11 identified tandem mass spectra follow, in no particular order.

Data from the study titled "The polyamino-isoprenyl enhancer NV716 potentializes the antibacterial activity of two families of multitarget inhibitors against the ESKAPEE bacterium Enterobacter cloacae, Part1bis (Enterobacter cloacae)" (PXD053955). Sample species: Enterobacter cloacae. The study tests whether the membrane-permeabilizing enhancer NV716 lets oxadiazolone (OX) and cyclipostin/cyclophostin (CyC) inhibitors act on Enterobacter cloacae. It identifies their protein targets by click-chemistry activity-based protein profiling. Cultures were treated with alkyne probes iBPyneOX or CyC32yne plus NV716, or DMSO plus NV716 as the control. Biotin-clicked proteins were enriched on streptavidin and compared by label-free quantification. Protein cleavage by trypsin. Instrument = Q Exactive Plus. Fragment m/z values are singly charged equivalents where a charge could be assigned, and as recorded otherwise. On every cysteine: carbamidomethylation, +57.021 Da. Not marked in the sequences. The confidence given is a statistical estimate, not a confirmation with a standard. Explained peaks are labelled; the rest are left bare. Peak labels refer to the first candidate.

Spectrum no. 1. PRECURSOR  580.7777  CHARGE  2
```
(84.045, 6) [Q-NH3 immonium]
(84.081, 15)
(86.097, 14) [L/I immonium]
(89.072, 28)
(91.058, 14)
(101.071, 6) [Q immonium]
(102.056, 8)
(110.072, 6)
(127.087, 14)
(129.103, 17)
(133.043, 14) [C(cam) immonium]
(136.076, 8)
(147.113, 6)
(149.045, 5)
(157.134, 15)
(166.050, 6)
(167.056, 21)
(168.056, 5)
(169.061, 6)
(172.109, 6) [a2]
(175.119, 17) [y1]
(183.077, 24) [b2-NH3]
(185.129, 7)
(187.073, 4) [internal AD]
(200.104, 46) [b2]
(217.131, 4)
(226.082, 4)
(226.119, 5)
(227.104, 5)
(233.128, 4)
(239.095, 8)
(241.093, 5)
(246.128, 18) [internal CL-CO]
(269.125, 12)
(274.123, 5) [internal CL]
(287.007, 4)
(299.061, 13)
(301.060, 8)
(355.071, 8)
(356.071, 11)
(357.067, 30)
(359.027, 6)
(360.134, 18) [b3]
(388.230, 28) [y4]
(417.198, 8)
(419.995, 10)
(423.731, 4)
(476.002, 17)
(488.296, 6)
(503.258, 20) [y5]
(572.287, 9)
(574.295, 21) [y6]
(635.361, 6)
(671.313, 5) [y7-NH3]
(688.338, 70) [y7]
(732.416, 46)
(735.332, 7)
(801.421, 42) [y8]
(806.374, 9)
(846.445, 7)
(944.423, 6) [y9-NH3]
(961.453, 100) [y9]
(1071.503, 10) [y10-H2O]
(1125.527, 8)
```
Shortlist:
1. AQCLNADAAAR, 99%
Protein match: Hydroxylamine reductase (hcp, A0A7H8UJ76)
Protein positions: 100-110

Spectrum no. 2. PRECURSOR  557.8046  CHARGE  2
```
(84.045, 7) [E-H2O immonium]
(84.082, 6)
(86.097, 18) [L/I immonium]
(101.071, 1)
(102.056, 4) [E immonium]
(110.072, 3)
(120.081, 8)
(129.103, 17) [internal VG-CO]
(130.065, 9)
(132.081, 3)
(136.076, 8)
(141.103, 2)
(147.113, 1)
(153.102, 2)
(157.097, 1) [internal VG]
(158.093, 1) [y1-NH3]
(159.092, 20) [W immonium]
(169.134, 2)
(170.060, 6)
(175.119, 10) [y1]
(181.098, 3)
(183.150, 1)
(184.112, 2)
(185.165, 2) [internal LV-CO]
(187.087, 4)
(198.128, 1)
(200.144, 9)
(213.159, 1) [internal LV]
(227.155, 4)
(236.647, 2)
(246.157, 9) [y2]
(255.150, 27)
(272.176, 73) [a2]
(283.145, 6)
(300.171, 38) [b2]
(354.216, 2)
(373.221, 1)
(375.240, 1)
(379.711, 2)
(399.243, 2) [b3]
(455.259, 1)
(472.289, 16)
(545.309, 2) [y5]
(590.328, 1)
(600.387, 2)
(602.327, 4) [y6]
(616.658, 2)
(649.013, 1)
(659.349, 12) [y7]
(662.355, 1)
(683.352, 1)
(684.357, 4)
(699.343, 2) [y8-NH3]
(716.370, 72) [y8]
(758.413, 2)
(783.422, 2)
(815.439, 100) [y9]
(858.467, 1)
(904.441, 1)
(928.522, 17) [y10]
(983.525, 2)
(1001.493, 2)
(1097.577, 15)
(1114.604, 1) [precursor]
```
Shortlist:
1. WLVGGGGLEAR, 99%
Protein match: Arabinose 5-phosphate isomerase (gutQ, A0A7H8UDW0)
Protein positions: 254-264

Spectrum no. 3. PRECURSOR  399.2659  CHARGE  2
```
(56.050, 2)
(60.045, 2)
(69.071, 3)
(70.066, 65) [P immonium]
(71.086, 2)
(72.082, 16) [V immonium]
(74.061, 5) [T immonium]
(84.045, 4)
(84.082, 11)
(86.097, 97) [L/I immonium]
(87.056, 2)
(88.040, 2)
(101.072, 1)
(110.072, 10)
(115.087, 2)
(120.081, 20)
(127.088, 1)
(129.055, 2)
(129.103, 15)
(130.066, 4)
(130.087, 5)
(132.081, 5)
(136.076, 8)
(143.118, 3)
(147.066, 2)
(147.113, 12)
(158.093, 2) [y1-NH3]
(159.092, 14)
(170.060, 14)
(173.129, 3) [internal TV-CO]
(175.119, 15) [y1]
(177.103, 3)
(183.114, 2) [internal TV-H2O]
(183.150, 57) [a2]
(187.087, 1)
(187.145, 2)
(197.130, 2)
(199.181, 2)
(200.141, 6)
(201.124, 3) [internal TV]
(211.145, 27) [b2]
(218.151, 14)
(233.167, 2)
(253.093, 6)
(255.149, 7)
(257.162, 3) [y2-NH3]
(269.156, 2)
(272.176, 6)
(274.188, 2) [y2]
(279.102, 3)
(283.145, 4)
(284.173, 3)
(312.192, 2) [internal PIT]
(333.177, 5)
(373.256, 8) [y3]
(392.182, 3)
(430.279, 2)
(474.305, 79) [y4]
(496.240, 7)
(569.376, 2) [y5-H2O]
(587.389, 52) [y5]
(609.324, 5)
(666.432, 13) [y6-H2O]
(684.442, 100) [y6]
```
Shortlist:
1. LPITVVR, 99%

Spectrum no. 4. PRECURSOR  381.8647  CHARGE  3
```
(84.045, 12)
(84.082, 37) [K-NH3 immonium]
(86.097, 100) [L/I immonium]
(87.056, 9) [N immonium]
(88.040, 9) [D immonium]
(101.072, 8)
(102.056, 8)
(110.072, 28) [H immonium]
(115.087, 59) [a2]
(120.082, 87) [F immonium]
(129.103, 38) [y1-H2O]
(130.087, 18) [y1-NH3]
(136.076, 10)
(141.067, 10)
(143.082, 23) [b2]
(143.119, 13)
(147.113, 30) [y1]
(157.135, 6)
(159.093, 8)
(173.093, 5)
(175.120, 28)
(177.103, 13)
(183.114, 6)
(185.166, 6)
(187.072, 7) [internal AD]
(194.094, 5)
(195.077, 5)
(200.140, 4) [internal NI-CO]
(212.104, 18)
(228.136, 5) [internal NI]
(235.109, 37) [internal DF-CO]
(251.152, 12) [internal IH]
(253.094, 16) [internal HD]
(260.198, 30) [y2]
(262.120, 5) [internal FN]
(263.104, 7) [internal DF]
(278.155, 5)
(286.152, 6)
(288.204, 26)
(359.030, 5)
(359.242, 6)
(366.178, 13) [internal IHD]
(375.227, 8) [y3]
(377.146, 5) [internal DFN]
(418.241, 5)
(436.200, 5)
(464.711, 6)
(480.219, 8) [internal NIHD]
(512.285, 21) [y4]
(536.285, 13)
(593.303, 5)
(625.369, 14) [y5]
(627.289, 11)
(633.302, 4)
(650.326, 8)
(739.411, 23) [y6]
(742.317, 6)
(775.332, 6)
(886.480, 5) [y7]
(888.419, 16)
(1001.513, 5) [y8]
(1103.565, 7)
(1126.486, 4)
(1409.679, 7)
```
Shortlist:
1. AADFNIHDIK, 99%

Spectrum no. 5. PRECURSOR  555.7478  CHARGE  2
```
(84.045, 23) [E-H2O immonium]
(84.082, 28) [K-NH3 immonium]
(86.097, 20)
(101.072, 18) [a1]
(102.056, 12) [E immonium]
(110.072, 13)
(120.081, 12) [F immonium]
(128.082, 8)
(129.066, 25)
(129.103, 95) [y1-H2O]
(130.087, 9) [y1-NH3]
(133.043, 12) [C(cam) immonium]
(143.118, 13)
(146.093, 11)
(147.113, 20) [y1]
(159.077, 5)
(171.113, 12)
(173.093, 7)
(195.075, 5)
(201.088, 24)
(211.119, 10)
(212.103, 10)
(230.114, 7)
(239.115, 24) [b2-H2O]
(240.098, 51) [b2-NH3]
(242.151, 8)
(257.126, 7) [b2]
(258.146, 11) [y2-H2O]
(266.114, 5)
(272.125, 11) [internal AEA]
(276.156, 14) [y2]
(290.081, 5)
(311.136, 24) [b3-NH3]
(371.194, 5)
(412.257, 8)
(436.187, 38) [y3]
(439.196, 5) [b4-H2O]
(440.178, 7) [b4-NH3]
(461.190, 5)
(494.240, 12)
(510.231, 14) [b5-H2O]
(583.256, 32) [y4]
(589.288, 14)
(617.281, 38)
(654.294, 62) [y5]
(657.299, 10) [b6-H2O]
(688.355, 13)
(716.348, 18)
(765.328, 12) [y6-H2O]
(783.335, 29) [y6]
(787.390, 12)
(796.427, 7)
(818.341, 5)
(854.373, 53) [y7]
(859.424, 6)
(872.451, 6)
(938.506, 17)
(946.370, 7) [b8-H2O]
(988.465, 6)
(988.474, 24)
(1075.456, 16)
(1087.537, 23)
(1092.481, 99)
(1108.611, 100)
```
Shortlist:
1. QQAEAFCEK, 99%

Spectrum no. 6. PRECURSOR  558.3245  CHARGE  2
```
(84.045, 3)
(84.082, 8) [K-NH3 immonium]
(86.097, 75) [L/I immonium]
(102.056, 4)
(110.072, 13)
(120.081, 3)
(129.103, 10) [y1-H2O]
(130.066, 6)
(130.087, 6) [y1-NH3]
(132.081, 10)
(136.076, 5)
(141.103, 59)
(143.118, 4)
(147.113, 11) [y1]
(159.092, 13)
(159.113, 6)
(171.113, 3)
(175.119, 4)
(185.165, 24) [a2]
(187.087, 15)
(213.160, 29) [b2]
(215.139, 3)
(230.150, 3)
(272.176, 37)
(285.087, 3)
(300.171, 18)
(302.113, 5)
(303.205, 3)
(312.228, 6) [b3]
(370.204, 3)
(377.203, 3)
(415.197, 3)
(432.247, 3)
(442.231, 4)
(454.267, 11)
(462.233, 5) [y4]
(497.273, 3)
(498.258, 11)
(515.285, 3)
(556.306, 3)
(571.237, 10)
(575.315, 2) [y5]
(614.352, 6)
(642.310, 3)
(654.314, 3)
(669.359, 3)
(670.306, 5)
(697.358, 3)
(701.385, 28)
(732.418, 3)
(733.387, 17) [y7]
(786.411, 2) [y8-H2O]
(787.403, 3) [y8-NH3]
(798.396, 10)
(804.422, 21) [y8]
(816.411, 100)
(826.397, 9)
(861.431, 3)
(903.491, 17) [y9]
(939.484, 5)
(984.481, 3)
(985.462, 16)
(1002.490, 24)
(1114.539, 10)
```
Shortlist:
1. VLVAGTLNNSK, 99%

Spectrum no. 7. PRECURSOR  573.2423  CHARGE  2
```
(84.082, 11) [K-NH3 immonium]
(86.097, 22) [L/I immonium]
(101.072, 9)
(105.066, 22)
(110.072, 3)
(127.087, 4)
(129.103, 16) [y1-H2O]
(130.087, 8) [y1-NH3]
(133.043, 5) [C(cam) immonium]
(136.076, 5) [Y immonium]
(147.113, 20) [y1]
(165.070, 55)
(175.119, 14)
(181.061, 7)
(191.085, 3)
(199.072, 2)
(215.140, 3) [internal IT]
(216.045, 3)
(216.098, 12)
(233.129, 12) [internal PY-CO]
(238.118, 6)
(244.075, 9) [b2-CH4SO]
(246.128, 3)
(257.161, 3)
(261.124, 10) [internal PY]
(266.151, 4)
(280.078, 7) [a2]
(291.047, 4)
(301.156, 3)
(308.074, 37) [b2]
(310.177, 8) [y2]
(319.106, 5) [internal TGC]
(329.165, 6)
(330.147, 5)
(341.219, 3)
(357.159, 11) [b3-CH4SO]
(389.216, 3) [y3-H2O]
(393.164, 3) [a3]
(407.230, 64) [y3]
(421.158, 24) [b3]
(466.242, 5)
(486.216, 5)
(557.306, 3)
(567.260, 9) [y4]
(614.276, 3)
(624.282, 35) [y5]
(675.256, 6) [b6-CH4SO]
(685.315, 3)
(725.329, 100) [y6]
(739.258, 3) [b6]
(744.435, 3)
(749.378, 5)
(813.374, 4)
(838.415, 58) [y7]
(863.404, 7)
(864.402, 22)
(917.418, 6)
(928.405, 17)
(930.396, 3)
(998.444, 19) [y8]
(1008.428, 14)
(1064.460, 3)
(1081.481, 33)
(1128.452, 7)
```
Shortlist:
1. M[+15.9949]CITGCPYK, 99%
Protein match: nitrate reductase (quinone) (narH, A0A144I235)
Protein positions: 221-229

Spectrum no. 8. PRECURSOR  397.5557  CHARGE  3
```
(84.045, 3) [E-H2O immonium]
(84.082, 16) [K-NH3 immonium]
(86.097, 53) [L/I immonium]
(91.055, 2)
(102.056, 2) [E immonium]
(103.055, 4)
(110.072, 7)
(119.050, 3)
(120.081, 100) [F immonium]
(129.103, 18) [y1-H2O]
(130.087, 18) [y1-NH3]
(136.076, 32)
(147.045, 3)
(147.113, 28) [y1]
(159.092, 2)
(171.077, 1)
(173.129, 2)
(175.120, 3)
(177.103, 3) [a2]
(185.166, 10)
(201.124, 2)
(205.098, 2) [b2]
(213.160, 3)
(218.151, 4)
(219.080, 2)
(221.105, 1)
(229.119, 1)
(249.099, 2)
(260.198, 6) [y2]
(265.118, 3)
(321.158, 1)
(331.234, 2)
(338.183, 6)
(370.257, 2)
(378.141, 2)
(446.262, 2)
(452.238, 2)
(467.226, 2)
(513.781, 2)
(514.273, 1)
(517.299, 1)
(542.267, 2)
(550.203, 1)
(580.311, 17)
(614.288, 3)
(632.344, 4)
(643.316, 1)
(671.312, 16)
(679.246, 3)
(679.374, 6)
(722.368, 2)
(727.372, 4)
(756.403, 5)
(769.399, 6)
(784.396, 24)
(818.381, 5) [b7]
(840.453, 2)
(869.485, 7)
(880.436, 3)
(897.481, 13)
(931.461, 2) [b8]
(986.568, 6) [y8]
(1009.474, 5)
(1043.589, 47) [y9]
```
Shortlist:
1. FGNVRDEIIK, 99%

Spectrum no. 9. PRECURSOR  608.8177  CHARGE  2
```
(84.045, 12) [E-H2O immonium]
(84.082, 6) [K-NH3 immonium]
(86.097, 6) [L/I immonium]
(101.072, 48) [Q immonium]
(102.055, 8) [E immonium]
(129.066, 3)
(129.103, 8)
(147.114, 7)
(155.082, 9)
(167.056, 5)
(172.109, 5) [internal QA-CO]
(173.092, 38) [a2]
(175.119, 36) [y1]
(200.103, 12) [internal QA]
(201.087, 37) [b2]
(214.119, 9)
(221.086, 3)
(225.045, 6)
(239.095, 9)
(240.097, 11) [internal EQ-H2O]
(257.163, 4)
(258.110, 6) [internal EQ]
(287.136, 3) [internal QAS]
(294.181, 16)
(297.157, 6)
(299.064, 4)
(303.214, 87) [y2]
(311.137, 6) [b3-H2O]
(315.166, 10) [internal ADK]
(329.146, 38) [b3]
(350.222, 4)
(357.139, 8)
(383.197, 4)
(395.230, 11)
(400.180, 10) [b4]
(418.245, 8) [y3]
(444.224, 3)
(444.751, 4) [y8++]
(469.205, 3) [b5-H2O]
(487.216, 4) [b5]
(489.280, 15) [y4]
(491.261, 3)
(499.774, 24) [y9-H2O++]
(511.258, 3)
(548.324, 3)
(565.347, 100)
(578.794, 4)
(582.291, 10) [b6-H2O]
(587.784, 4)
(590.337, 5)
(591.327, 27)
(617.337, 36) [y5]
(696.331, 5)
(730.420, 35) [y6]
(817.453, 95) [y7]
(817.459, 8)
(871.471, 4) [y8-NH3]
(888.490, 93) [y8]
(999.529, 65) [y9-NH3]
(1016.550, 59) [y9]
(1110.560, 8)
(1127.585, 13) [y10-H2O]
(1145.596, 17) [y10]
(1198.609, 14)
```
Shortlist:
1. AEQASLQADKR, 99%

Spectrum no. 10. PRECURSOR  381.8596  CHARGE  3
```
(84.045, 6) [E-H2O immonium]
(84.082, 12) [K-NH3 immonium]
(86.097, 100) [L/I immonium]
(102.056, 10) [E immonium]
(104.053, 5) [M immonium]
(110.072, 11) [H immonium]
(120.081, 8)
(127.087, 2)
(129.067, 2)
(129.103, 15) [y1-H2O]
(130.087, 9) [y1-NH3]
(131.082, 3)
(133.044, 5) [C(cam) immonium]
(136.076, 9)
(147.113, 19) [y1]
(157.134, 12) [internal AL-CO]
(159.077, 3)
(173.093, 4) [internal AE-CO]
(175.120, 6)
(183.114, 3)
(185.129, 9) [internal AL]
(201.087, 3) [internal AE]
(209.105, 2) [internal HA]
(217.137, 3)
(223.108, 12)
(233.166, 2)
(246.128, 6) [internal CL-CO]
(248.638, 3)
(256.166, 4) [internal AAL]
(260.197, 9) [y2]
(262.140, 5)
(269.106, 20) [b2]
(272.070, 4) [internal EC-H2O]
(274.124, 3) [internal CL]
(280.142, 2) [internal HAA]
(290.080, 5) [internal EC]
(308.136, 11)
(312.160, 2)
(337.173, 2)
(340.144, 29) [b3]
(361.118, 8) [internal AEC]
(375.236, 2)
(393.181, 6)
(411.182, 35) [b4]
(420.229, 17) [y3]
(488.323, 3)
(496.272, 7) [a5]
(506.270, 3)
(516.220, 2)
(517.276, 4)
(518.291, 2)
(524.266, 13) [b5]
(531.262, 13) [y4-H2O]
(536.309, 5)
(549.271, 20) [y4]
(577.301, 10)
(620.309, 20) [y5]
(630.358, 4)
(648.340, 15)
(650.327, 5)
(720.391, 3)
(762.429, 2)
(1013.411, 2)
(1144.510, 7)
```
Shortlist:
1. MHAALAECLK, 99%

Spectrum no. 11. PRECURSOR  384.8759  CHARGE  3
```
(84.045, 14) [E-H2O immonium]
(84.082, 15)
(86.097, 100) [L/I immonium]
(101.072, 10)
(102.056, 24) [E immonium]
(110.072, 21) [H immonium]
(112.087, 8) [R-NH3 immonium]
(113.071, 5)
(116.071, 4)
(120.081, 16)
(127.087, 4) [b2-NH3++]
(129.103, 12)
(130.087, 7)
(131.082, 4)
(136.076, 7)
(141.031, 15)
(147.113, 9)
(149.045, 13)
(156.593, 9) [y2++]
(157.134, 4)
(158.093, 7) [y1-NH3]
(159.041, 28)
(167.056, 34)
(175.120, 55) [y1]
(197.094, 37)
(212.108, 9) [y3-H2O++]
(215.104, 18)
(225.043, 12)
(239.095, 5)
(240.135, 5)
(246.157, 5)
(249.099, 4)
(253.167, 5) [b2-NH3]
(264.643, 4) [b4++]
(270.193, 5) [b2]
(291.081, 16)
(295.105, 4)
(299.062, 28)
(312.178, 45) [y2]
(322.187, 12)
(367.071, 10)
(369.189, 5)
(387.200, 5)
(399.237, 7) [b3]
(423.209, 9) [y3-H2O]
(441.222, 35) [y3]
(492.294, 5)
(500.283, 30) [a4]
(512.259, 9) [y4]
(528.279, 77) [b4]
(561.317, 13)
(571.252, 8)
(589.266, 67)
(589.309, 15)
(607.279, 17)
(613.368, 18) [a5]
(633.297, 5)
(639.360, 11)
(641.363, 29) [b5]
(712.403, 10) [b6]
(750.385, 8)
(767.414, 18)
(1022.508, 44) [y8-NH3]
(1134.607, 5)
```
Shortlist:
1. LREELAEHR, 99%
Protein match: Formate acetyltransferase (pflB, A0A7H8UCN3)
Protein positions: 224-232